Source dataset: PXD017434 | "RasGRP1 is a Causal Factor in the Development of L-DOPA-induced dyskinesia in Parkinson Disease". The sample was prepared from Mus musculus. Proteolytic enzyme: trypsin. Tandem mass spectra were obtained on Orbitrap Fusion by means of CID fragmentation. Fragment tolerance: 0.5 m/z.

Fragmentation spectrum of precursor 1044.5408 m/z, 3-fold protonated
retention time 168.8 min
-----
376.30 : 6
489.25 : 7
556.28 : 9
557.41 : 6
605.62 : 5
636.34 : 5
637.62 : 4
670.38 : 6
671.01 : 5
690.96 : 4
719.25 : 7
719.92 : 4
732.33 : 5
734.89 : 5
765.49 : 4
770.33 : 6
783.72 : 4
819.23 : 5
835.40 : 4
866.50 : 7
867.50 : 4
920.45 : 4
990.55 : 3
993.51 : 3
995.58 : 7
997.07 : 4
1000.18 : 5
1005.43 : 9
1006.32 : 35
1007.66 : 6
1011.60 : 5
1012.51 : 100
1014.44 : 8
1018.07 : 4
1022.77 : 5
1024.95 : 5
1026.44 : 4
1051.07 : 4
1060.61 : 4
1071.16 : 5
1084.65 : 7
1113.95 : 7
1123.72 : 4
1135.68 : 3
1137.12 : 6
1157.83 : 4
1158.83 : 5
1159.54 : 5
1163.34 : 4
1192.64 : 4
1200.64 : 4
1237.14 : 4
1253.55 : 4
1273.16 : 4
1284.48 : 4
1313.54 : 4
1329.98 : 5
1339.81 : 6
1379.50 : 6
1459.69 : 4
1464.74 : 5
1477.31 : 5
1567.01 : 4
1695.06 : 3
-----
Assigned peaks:
| m/z | ion |
|---|---|
| 376.30 | y1 |
| 636.34 | y3 |
| 765.49 | y4 |
| 866.50 | y5 |
| 995.58 | y6 |
| 1123.72 | y7 |
| 1005.43 | b13++ |
| 1192.64 | b6-NH3 |
| 556.28 | b6-H3PO4++ |
| 1339.81 | b8-H3PO4 |
| 670.38 | b8-H3PO4++ |
| 1084.65 | b15-H3PO4++ |
| 1273.16 | b18-H3PO4++ |
| 1329.98 | b19-H3PO4++ |
Top candidate: [+229.1629]-LK[+229.1629]S[+79.9663]LNDLDQANEEQETEFLK[+229.1629] (0.99)
Formula: C125[13C]12H223N29[15N]3O48P
Mass error: -1.2 ppm
Bonds covered: 6 of 19
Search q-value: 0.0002
Protein match: Janus kinase and microtubule interacting protein 2 (Jakmip2, D3YXK0)
Precursor neutral mass: 3130.601 Da